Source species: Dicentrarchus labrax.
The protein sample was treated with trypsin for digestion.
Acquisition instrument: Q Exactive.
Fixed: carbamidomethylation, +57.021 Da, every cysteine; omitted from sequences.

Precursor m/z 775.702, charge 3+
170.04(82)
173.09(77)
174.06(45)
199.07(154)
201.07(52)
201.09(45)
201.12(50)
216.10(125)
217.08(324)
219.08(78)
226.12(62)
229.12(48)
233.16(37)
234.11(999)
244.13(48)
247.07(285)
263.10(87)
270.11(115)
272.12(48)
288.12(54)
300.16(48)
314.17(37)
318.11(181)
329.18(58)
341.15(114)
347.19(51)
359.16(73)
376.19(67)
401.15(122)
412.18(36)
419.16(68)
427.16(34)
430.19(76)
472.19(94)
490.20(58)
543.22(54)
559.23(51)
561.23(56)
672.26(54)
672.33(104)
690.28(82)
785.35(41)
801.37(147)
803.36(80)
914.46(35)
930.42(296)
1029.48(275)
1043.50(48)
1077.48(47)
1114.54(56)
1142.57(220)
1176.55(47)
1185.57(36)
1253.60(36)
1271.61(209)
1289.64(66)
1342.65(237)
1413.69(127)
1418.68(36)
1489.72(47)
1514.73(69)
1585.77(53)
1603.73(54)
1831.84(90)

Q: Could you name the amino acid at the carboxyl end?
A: Glutamine (Q)

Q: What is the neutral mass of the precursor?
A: Multiplying (m/z − 1.00728) by 3 gives a neutral mass of 2324.084 Da.

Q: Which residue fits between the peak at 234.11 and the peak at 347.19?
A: Peak-to-peak difference 113.08; matches leucine or isoleucine (L/I), residue mass 113.08.

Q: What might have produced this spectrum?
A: MDATAAELVEERDTALDFLSQ (prob. 0.99)

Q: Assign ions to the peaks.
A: 234.11 -> y2, 347.19 -> y3, 247.07 -> b2, 318.11 -> b3, 419.16 -> b4, 490.20 -> b5, 561.23 -> b6, 690.28 -> b7, 803.36 -> b8, 1603.73 -> b15, 1831.84 -> b17, 216.10 -> y2-H2O, 217.08 -> y2-NH3, 329.18 -> y3-H2O, 401.15 -> b4-H2O, 472.19 -> b5-H2O, 543.22 -> b6-H2O, 672.26 -> b7-H2O, 785.35 -> b8-H2O, 219.08 -> a2, 173.09 -> internal AT, 201.09 -> internal AE, 201.12 -> internal LS, 226.12 -> internal ATA-H2O, 229.12 -> internal VE, 244.13 -> internal ATA, 263.10 -> internal DF, 270.11 -> internal DAT-H2O, 272.12 -> internal AAE, 288.12 -> internal DAT, 300.16 -> internal ALD, 314.17 -> internal AEL, 359.16 -> internal DATA, 376.19 -> internal LDF

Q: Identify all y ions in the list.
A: y2 and y3.

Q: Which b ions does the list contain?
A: b2, b3, b4, b5, b6, b7, b8, b15 and b17.